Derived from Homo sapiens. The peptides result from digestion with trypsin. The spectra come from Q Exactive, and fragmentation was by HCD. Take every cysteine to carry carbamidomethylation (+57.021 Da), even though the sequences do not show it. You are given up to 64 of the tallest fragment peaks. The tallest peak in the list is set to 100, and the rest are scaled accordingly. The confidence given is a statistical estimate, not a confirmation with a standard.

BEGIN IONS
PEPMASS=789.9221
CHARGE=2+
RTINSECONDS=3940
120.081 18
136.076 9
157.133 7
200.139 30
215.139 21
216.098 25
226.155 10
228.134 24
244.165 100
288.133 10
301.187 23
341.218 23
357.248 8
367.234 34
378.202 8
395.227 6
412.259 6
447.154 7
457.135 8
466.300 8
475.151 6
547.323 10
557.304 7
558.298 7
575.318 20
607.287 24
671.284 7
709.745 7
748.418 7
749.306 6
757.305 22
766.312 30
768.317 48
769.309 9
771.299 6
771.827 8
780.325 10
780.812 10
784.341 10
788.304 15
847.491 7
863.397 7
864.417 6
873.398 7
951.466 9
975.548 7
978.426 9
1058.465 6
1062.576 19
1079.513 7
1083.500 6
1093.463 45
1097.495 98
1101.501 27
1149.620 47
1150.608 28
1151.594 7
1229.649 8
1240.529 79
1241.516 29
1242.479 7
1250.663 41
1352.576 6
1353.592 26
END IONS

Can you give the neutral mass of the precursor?
1577.830 Da, obtained as 2 × (m/z − 1.00728).

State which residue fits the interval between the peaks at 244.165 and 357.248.
The observed gap, 113.083, agrees with the residue mass of leucine or isoleucine (L/I), 113.084.

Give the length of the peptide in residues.
The peptide has 15 residues.

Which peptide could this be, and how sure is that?
* SAGLTSSQVDLYIPK (0.99)

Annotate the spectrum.
244.165 = y2; 1149.620 = y10; 1250.663 = y11; 216.098 = b3; 575.318 = y10++; 1062.576 = y9; 226.155 = y2-H2O; 136.076 = Imm-Y; 357.248 = y3; 847.491 = y7; 975.548 = y8; 748.418 = y6